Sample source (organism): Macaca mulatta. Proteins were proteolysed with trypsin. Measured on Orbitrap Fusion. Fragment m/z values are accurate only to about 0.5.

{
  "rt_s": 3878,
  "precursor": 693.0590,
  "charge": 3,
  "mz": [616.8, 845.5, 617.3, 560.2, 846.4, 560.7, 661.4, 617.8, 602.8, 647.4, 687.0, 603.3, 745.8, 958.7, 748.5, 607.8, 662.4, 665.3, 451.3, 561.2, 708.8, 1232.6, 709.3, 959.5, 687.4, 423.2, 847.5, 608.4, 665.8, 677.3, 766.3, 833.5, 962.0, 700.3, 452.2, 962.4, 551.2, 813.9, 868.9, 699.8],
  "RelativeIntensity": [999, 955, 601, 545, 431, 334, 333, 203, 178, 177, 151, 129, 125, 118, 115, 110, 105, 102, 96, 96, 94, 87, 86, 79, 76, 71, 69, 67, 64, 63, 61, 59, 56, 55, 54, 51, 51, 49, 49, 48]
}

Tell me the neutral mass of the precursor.
2076.155 Da, which is the difference m/z − 1.00728 multiplied by 3.

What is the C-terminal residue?
It is lysine (K).

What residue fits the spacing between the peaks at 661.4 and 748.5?
Gap 87.1: serine (S), residue mass 87.0.

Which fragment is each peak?
y(1) 451.3
y(3) 661.4
y(4) 748.5
y(5) 845.5
y(5)++ 423.2
y(6) 958.7
b(4) 766.3
b(7)++ 560.2
b(8) 1232.6
b(8)++ 616.8
b(9)++ 665.8
b(10)++ 708.8
b(12)++ 813.9
b(7)-H2O++ 551.2
b(8)-H2O++ 607.8
b(10)-H2O++ 699.8
y(9)-H2O++ or b(3)-H2O 647.4
precursor-H2O+++ 687.0
y(3) isotope 662.4
y(5) isotope 846.4

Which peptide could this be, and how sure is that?
(+304.21)-C(+57.02)TVTHTDLPSPLK(+304.21) [near certain]